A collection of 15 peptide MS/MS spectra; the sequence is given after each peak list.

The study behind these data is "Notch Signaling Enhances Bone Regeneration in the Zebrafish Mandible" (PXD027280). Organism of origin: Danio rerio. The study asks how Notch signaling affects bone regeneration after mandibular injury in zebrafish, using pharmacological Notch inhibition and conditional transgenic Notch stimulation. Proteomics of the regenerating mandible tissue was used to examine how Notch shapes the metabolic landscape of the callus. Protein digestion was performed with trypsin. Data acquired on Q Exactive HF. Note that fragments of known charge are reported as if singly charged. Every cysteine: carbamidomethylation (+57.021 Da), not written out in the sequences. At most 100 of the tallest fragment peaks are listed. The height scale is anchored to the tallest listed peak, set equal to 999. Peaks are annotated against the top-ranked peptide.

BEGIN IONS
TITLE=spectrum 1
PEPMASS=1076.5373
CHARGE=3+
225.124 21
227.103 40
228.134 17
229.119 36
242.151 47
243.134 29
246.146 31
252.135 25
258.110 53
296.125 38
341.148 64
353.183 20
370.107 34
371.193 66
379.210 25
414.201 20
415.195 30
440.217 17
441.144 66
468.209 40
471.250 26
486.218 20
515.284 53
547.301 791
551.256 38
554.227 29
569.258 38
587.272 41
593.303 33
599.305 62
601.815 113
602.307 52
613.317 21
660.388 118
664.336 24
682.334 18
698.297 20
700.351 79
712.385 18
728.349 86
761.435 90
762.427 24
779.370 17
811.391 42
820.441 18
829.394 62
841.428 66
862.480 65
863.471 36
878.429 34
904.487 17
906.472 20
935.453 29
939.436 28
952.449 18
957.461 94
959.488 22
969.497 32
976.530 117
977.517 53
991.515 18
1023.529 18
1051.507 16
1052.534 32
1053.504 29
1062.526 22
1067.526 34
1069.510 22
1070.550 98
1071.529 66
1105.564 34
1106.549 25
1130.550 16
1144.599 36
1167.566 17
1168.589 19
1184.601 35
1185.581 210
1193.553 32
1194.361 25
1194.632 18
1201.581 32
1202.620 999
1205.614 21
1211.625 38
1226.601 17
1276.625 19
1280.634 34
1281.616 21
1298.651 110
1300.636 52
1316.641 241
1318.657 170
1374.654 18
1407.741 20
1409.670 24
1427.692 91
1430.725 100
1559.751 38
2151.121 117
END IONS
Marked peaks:
  379.21 y3
  547.30 y5
  660.39 y6
  761.44 y7
  862.48 y8
  976.53 y9
  1105.56 y10
  1202.62 y11
  601.82 y11++
  1430.73 y13
  1559.75 y14
  587.27 b6
  700.35 b7
  829.39 b8
  957.46 b9
  1070.55 b10
  1185.58 b11
  1298.65 b12
  1427.69 b13
  959.49 y9-NH3
  1184.60 y11-H2O
  593.30 y11-NH3++
  1300.64 y12-NH3
  440.22 b5-H2O
  569.26 b6-H2O
  682.33 b7-H2O
  811.39 b8-H2O
  939.44 b9-H2O
  1052.53 b10-H2O
  1053.50 b10-NH3
  1167.57 b11-H2O
  1280.63 b12-H2O
  1281.62 b12-NH3
  1409.67 b13-H2O
  225.12 internal EL-H2O
  227.10 internal PE
  229.12 internal LD
  242.15 internal QL
  243.13 internal EL
  258.11 internal EQ
  341.15 internal PEN
  353.18 internal LEQ-H2O
  371.19 internal LEQ
  486.22 internal EQLD
Sequences that fit:
* GLSAEELEQLDIELQELDPENTTLPAGFR [98%]

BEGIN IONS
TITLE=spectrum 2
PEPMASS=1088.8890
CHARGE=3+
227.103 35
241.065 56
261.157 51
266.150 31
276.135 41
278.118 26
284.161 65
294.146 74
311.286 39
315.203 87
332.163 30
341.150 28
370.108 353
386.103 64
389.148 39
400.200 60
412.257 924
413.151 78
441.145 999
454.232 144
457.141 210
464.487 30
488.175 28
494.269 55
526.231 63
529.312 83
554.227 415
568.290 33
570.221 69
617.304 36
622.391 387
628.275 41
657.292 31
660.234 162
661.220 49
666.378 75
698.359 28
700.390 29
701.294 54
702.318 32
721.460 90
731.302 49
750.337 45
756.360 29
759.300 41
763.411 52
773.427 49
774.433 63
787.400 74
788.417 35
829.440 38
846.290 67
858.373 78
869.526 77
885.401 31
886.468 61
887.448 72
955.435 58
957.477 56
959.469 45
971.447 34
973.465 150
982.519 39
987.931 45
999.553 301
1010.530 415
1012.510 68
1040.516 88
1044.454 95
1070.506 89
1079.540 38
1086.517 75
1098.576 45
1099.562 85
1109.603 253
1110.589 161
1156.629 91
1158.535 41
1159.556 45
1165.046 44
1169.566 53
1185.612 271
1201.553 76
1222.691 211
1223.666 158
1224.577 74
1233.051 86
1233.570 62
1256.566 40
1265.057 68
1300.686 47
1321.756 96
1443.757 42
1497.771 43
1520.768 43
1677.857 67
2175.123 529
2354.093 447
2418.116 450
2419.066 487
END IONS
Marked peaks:
  315.20 y3
  412.26 y4
  622.39 y6
  721.46 y7
  1010.53 y9
  1109.60 y10
  1222.69 y11
  1321.76 y12
  1040.52 y19++
  666.38 b6
  829.44 b7
  886.47 b8
  999.55 b9
  1185.61 b11
  788.42 y15-NH3++
  982.52 b9-NH3
  266.15 internal PPA
  389.15 internal VCE
  454.23 internal LPEN
  660.23 internal PCETGD
Sequences that fit:
* VLPENIYGIGEPCETGDVVLVCEVPLPPAK [90%]

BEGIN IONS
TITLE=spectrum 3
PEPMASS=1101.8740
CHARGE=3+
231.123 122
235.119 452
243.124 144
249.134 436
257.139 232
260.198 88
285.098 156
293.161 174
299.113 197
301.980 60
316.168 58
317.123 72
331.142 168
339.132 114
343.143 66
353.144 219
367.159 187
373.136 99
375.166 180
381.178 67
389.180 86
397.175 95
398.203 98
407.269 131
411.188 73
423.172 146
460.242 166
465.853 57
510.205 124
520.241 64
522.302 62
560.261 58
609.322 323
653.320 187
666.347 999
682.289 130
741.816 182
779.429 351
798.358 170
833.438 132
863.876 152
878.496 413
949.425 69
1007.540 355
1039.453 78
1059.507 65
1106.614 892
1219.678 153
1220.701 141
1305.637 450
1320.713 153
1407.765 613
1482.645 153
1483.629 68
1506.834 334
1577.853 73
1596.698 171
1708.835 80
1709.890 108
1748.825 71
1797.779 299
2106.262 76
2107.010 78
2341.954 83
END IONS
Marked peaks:
  260.20 y2
  407.27 y3
  522.30 y4
  609.32 y5
  666.35 y6
  779.43 y7
  878.50 y8
  1007.54 y9
  1106.61 y10
  1219.68 y11
  1407.77 y13
  1506.83 y14
  1577.85 y15
  423.17 b3
  510.21 b4
  682.29 b6
  1039.45 b11
  1482.65 b15
  1797.78 b18
  316.17 internal ALM
  373.14 internal QED
Sequences that fit:
* M(+15.99)FQSTAGSGGVQEDALMAVSTLVEVLGSDFLK [99%]

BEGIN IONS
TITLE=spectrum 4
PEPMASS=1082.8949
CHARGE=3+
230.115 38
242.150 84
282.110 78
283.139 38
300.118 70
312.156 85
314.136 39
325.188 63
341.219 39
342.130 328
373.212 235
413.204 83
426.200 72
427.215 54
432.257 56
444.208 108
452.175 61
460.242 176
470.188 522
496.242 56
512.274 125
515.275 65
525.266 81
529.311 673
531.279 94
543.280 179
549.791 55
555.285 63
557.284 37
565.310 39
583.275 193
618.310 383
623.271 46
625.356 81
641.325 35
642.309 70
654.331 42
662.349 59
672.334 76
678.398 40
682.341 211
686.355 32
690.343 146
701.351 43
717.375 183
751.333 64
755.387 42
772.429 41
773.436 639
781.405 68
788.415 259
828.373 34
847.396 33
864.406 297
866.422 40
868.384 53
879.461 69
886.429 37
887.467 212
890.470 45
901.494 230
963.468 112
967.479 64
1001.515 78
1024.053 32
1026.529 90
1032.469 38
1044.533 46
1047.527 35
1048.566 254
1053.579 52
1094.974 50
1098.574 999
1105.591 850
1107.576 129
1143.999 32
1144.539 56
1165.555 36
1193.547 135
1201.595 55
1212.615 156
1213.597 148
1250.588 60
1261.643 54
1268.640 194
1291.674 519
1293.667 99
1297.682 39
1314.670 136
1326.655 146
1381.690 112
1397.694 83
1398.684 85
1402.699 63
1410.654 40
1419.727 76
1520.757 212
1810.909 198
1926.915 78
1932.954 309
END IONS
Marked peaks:
  373.21 y3
  460.24 y4
  531.28 y5
  618.31 y6
  717.38 y7
  788.42 y8
  901.49 y9
  1048.57 y10
  1105.59 y11
  1291.67 y12
  1419.73 y13
  1520.76 y14
  1932.95 y18
  444.21 b5
  543.28 b6
  690.34 b7
  1201.60 b12
  1314.67 b13
  1402.70 y13-NH3
  701.35 y13-H2O++
  426.20 b5-H2O
  525.27 b6-H2O
  672.33 b7-H2O
  662.35 a7
  242.15 internal GLA
  282.11 internal PDS-H2O
  300.12 internal PDS
  312.16 internal PVD
  314.14 internal SPE
  341.22 internal GLAV
  413.20 internal PVDT
  512.27 internal PVDTV
  625.36 internal PVDTVL
  642.31 internal PDSITQ
Sequences that fit:
* SDGLAVFPVDTVLPDSITQWGFLAVSASPEK [99%]

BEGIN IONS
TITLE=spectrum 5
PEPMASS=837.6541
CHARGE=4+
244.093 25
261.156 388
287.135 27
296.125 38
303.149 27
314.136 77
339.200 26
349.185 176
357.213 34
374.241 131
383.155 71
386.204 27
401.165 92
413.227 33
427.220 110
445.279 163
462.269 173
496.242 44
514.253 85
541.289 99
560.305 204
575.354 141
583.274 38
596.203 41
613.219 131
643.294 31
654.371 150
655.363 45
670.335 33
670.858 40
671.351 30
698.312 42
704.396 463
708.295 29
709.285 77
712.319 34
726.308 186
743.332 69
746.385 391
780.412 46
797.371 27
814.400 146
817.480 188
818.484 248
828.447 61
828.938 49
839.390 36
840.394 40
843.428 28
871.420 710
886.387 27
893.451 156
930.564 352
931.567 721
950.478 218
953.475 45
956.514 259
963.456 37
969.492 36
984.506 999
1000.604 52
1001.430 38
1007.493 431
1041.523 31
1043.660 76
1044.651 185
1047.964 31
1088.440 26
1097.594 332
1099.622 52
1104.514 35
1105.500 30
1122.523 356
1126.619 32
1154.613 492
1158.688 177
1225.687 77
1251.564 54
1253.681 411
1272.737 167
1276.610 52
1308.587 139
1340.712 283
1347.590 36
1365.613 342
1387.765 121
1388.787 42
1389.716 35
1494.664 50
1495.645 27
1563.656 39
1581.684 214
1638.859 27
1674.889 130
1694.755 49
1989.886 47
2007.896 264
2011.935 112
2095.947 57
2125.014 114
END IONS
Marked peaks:
  261.16 y3
  374.24 y4
  445.28 y5
  560.31 y6
  746.39 y7
  893.45 y8
  950.48 y9
  1007.49 y10
  1122.52 y11
  1251.56 y12
  1308.59 y13
  1365.61 y14
  1494.66 y15
  1581.68 y16
  1694.76 y17
  2007.90 y20
  1047.96 y21++
  413.23 b4
  541.29 b5
  654.37 b6
  814.40 b7
  871.42 b8
  984.51 b9
  1097.59 b10
  1154.61 b11
  1253.68 b12
  1340.71 b13
  670.86 b13++
  357.21 y4-NH3
  1104.51 y11-H2O
  1105.50 y11-NH3
  1347.59 y14-H2O
  1989.89 y20-H2O
  797.37 b7-NH3
  843.43 a8
  956.51 a9
  1126.62 a11
  1225.69 a12
  244.09 internal EGG
  296.13 internal PSE-H2O
  314.14 internal PSE
  401.17 internal SPSE
  427.22 internal PSEL
  514.25 internal PSELS
  643.29 internal PSELSE
Sequences that fit:
* RGAQQLCGILGVSPSELSEGGEDGGFWDALGGK [99%]

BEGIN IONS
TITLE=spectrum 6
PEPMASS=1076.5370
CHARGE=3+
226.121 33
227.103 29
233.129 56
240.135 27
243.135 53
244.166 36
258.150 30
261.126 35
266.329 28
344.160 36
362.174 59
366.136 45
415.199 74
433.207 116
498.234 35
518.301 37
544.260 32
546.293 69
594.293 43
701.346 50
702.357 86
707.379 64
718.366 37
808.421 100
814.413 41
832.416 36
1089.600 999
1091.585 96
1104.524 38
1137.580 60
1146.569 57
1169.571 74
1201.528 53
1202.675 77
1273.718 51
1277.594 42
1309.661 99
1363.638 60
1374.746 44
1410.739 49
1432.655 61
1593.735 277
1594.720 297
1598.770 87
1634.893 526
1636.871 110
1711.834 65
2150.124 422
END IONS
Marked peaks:
  594.29 y5
  707.38 y6
  808.42 y7
  1089.60 y10
  1202.68 y11
  1273.72 y12
  1374.75 y13
  1634.89 y15
  701.35 b7
  415.20 b8++
  1277.59 b12
  1593.74 b15
  433.21 internal PYTA
  546.29 internal PYTAL
Sequences that fit:
* KSEEAGVQFDSVCGVPYTALPLATIICSSK [90%]

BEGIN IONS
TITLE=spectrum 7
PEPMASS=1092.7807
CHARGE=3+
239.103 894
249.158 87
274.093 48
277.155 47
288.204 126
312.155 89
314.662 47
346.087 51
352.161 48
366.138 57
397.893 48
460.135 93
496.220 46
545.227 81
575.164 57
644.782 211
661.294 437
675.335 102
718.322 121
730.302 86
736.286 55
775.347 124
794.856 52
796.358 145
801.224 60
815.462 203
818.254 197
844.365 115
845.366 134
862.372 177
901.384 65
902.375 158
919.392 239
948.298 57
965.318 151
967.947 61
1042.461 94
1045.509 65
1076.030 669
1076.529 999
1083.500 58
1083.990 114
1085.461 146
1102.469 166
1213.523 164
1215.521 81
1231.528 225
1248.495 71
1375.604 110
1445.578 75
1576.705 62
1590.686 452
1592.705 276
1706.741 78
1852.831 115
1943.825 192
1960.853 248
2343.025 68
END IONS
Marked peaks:
  239.10 y2
  661.29 b6
  718.32 b7
  775.35 b8
  862.37 b9
  919.39 b10
  1231.53 b13
  1375.60 b15
  1960.85 b23
  844.37 b9-H2O
  901.38 b10-H2O
  902.38 b10-NH3
  1085.46 b12-H2O
  1213.52 b13-H2O
  1445.58 b16-NH3
  1943.83 b23-NH3
  346.09 internal DDD
  460.14 internal DNDD
Sequences that fit:
* FPSSNQGGSGPSQGSSGGGGGNVFNEDNDDDLYG [90%]

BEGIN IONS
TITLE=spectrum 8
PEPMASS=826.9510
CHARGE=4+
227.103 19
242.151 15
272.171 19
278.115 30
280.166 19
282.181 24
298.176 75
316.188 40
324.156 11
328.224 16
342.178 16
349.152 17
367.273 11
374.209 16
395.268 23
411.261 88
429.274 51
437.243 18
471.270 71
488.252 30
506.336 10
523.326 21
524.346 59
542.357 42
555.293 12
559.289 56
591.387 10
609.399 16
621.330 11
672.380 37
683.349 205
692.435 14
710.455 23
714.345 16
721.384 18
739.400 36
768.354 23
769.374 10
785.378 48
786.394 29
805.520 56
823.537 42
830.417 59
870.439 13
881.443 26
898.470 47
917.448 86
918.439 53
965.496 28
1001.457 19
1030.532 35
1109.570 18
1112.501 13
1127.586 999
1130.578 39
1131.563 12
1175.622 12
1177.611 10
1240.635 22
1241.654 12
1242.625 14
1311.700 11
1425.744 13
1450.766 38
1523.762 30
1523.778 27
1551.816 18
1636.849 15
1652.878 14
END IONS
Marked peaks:
  272.17 y2
  471.27 y4
  683.35 y6
  342.18 y6++
  830.42 y7
  917.45 y8
  1030.53 y9
  1127.59 y10
  1311.70 y12
  1425.74 y13
  1241.65 y22++
  316.19 b3
  429.27 b4
  542.36 b5
  710.46 b7
  823.54 b8
  1109.57 y10-H2O
  555.29 y10-H2O++
  786.39 y14-NH3++
  298.18 b3-H2O
  411.26 b4-H2O
  524.35 b5-H2O
  692.44 b7-H2O
  805.52 b8-H2O
  227.10 internal EP
  242.15 internal IQ
  278.12 internal YN
  282.18 internal LPA
  324.16 internal PEP
  328.22 internal ITI
  349.15 internal YNA
  374.21 internal PIY
  395.27 internal ILPA
  437.24 internal PEPI
  488.25 internal PIYN
  523.33 internal PALIQ
  559.29 internal PIYNA
  714.35 internal PEPIYN
Sequences that fit:
* TITILPALIQSEPEPIYNAIPLSFPDAQPR [90%]

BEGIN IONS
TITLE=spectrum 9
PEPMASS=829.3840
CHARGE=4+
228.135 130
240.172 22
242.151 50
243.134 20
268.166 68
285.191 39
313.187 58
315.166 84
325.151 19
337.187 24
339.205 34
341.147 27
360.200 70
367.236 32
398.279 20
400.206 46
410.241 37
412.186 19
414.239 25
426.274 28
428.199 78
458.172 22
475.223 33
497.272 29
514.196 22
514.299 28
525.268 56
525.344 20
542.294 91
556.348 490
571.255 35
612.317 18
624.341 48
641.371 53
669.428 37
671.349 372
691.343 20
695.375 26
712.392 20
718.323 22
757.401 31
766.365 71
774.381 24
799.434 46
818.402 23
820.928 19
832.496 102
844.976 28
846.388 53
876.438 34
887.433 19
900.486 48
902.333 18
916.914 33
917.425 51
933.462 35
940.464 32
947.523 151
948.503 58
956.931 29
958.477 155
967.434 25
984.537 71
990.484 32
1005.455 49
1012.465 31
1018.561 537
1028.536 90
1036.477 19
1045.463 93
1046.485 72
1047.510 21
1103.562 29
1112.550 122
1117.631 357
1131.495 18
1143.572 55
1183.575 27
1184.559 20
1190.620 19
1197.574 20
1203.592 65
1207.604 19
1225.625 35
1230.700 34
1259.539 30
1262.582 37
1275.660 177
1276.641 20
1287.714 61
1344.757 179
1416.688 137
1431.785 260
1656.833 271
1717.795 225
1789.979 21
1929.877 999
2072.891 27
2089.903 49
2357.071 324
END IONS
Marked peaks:
  360.20 y3
  475.22 y4
  671.35 y6
  799.43 y7
  900.49 y8
  1028.54 y9
  1143.57 y10
  1416.69 y12
  766.37 y13++
  1717.80 y14
  916.91 y15++
  1929.88 y16
  2089.90 y17
  1045.46 y17++
  2357.07 y20
  242.15 b3
  313.19 b4
  426.27 b5
  525.34 b6
  887.43 b9
  958.48 b10
  1112.55 b12
  1225.63 b13
  956.93 y16-NH3++
  2072.89 y17-NH3
  940.46 b10-H2O
  1207.60 b13-H2O
  285.19 a4
  398.28 a5
  268.17 internal PGL
  339.21 internal APGL
  428.20 internal PGLC
  514.20 internal PDWD
Sequences that fit:
* ALGALVDSCAPGLCPDWDSWDQTKPVDNAR [99%]

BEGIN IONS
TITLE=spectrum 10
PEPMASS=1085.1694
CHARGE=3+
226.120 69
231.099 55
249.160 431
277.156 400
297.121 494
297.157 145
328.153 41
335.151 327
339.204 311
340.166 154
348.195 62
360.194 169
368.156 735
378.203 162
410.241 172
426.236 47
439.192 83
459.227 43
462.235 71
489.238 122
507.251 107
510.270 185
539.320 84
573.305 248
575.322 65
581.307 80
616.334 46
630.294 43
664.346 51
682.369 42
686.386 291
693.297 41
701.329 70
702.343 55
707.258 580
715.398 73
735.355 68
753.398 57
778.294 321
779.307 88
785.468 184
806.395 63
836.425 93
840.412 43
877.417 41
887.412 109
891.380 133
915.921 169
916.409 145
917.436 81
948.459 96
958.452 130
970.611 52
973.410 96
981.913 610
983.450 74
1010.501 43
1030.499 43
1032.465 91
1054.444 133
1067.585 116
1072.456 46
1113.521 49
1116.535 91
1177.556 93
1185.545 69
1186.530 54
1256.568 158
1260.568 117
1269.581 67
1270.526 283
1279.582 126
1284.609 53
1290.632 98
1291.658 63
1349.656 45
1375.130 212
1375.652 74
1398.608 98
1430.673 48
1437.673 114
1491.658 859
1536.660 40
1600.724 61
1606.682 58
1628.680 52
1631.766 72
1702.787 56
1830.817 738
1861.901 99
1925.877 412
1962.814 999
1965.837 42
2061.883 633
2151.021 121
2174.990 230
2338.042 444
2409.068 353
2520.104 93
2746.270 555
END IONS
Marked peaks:
  335.15 y2
  707.26 y5
  778.29 y6
  891.38 y7
  1054.44 y8
  1270.53 y10
  1606.68 y13
  1962.81 y17
  981.91 y17++
  2061.88 y18
  2174.99 y19
  2338.04 y20
  2409.07 y21
  277.16 b2
  378.20 b3
  507.25 b4
  973.41 y17-NH3++
  2520.10 y22-NH3
  1260.57 y22-NH3++
  360.19 b3-H2O
  489.24 b4-H2O
  249.16 a2
  328.15 internal TEP
  339.20 internal PIQ
  348.20 internal AYI
  410.24 internal PIQA
  573.31 internal PIQAY
  686.39 internal PIQAYI
Sequences that fit:
* YITEPIQAYIVPSGDAHQSEYIAPCDCR [99%]

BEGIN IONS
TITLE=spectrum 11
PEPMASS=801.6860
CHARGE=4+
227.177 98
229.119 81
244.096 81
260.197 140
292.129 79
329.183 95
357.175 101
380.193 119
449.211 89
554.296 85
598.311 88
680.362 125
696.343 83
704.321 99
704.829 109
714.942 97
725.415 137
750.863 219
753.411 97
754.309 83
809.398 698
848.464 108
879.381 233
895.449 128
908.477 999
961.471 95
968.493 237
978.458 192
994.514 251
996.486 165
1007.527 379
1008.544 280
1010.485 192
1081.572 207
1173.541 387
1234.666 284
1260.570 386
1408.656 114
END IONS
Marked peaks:
  260.20 y2
  680.36 y6
  809.40 y7
  908.48 y8
  1007.53 y9
  1234.67 y11
  329.18 b3
  725.42 b7
  968.49 b10
  1081.57 b11
  227.18 internal LI
  229.12 internal VE
  292.13 internal YQ
  357.18 internal GEGL
Sequences that fit:
* TNLPVTVGEGLIQVYQSGINIVVETDFGLK [90%]

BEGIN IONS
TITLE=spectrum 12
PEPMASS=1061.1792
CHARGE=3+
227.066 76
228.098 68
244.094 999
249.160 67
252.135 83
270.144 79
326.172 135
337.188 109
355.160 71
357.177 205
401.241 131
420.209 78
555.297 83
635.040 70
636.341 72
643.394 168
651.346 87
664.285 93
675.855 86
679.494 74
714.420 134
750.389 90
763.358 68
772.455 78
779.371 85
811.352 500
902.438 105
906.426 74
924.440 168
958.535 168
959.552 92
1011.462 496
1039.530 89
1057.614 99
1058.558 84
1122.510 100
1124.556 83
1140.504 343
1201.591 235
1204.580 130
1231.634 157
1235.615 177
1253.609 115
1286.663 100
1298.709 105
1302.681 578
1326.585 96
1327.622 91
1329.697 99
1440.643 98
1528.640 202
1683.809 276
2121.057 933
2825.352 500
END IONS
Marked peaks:
  420.21 y4
  664.29 y6
  811.35 y7
  924.44 y8
  1011.46 y9
  1140.50 y10
  1326.59 y11
  1440.64 y12
  2825.35 y24
  244.09 b2
  357.18 b3
  906.43 y8-H2O
  1122.51 y10-H2O
  227.07 b2-NH3
Sequences that fit:
* DQLPIVNLKDEELFSNWESIFEDSEGK [90%]

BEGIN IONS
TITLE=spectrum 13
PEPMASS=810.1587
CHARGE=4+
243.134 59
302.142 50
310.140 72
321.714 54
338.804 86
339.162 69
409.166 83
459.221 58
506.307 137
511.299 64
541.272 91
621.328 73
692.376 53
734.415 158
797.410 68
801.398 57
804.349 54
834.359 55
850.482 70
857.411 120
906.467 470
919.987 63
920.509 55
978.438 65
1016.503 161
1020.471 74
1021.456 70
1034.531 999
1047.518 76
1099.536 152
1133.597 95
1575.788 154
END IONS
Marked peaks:
  506.31 y4
  621.33 y5
  734.42 y6
  906.47 y8
  1034.53 y9
  1133.60 y10
  243.13 b2
  1099.54 b10
  1016.50 y9-H2O
  1575.79 y14-NH3
  459.22 internal PPYT
Sequences that fit:
* ELPTEPPYTAYVGNLPFNTVQGDIDAIFR [90%]

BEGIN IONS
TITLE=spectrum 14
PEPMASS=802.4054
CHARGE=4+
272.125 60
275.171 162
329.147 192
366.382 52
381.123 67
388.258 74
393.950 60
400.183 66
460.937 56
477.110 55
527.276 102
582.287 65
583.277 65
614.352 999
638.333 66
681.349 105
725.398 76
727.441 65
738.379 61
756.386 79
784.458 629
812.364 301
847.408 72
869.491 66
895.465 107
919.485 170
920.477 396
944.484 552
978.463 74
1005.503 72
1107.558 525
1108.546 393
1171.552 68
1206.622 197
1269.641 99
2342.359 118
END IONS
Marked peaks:
  275.17 y3
  388.26 y4
  614.35 y6
  727.44 y7
  784.46 y8
  944.48 y9
  1107.56 y10
  1206.62 y11
  272.13 b3
  329.15 b4
  756.39 b9
  582.29 b7-H2O
  681.35 b8-H2O
  738.38 b9-H2O
  381.12 internal YCG
  400.18 internal AQEA
Sequences that fit:
* VDGGVATVGISNFAQEALGDVVYCGLPEIGAK [90%]

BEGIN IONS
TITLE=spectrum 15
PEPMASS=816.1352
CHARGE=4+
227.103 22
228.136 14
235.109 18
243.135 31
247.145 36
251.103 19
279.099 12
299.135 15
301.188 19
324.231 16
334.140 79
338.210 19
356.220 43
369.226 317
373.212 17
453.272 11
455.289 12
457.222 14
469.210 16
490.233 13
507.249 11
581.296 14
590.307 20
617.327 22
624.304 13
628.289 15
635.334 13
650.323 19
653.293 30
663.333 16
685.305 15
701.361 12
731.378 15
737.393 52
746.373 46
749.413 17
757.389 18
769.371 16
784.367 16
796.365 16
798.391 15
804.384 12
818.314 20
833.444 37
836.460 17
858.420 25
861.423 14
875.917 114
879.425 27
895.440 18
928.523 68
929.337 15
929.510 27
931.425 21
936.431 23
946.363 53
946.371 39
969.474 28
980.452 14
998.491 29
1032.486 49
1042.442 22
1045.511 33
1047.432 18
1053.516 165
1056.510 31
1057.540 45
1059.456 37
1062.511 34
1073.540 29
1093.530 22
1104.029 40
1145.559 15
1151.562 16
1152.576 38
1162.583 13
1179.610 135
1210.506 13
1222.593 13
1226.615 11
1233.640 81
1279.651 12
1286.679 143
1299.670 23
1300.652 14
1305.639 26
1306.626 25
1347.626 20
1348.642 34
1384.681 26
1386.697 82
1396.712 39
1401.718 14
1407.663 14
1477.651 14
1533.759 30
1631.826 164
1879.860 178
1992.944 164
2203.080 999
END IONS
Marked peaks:
  581.30 y9++
  1386.70 y11
  1533.76 y12
  875.92 y14++
  1879.86 y15
  1992.94 y16
  1053.52 y17++
  2203.08 y18
  969.47 y24+++
  299.14 b3
  818.31 b8
  946.37 b9
  1059.46 b10
  931.43 y15-H2O++
  1093.53 y18-NH3++
  929.34 b9-NH3
  243.14 internal LE
  324.23 internal IPL
  338.21 internal LLE-H2O
  356.22 internal LLE
  453.27 internal PLLE
Sequences that fit:
* NPSGTCSNQIPLLEGCFPQCPSERPFLR [90%]